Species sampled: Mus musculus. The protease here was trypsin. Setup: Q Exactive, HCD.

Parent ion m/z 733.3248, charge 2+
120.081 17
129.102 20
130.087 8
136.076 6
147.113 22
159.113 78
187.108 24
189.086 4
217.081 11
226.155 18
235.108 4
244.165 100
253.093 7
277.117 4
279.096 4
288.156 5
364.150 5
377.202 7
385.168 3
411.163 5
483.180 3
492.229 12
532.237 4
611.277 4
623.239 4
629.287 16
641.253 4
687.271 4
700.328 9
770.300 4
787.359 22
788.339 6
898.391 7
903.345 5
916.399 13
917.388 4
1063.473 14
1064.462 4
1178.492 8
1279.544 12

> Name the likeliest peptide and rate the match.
{"SVTN(+0.98)FESAHDTEK": 0.99}

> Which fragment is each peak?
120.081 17 imm(F)
129.102 20 y1-H2O+
130.087 8 y1-NH3+
136.076 6 unassigned
147.113 22 y1+
159.113 78 a2+
187.108 24 b2+
189.086 4 TN(+0.98)-CO internal
217.081 11 TN(+0.98) internal
226.155 18 unassigned
235.108 4 unassigned
244.165 100 unassigned
253.093 7 HD internal
277.117 4 FE internal
279.096 4 unassigned
288.156 5 b3+
364.150 5 TN(+0.98)F internal
377.202 7 y3+
385.168 3 b4-H2O+
411.163 5 SAHD internal
483.180 3 HDTE internal
492.229 12 y4+
532.237 4 y9++
611.277 4 y5-H2O+
623.239 4 unassigned
629.287 16 y5+
641.253 4 unassigned
687.271 4 unassigned
700.328 9 y6+
770.300 4 unassigned
787.359 22 y7+
788.339 6 unassigned
898.391 7 y8-H2O+
903.345 5 unassigned
916.399 13 y8+
917.388 4 unassigned
1063.473 14 y9+
1064.462 4 unassigned
1178.492 8 y10+
1279.544 12 y11+

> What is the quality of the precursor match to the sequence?
Expected m/z 733.3257; deviation -1.2 ppm.

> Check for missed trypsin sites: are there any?
It has none.